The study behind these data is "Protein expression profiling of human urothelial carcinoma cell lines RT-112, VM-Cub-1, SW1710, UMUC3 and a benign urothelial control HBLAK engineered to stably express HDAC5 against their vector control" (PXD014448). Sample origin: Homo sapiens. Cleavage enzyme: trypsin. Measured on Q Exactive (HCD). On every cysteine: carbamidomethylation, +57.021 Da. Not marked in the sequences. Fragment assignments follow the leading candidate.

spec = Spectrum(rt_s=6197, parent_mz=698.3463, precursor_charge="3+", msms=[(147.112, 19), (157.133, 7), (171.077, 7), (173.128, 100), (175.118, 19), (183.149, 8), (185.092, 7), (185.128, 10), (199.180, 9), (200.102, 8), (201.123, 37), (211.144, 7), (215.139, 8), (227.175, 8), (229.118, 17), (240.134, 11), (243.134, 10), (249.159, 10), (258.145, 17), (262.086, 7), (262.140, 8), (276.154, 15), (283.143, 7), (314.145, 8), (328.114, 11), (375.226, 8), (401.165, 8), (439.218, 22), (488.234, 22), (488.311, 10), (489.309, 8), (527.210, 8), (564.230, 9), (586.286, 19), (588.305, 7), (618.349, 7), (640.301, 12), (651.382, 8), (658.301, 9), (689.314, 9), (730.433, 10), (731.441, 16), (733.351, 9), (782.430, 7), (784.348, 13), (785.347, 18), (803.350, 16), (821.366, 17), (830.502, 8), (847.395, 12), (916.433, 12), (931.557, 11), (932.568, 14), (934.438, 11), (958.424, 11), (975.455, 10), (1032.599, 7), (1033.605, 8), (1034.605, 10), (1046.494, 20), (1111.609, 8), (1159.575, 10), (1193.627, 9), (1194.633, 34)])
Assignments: [(147.112, "y1"), (276.154, "y2"), (439.218, "y3"), (586.286, "y4"), (733.351, "y5"), (847.395, "y6"), (975.455, "y7"), (488.234, "y7++"), (1046.494, "y8"), (1159.575, "y9"), (258.145, "b2"), (658.301, "b6"), (821.366, "b7"), (958.424, "y7-NH3"), (240.134, "b2-H2O"), (527.210, "b5-H2O"), (803.350, "b7-H2O"), (916.433, "b8-H2O"), (314.145, "internal AQN"), (401.165, "internal DGDL")]
Top candidate: EKDGDLYILAQNFFYEK (0.99)
Calculated monoisotopic mass: 2092.0153 Da
Error: +0.8 ppm
Matched intensity: 33%
Bonds covered: 12 of 16
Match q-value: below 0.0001
Taxon: Homo sapiens
Measured neutral mass: 2092.017 Da